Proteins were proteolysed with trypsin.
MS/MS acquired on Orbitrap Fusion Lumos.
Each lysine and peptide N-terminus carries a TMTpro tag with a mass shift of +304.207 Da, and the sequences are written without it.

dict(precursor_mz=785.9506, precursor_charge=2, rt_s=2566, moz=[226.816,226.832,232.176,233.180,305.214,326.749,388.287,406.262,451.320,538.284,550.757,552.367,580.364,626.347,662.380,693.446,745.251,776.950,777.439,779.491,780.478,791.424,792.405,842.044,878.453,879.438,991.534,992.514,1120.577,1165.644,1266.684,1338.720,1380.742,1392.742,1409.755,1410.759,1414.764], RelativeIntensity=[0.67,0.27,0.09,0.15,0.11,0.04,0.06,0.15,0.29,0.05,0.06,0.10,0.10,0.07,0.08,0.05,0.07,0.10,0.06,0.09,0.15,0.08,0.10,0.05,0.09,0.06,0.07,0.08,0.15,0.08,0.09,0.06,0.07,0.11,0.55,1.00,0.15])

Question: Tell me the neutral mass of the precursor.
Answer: With 1.00728 as the proton mass, (m/z − 1.00728) × 2 = 1569.887 Da.

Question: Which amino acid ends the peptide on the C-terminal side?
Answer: K, lysine.

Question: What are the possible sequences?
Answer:
1) TQQESLQ(+0.98)K (confidence 99%)

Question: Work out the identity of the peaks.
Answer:
- 451.320: y1+
- 580.364: y2+
- 693.446: y3+
- 780.478: y4+
- 1165.644: y7+
- 406.262: b1+
- 662.380: b3+
- 791.424: b4+
- 878.453: b5+
- 991.534: b6+
- 1120.577: b7+
- 776.950: p-H2O++
- 777.439: p-NH3++
- 305.214: cleaved tag

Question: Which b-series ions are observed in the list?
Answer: b1, b3, b4, b5, b6 and b7.

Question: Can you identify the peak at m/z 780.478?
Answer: m/z 780.478: y4+, the last 4 residues (SLQK), charge 1+.

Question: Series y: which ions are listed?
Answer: y1, y2, y3, y4 and y7.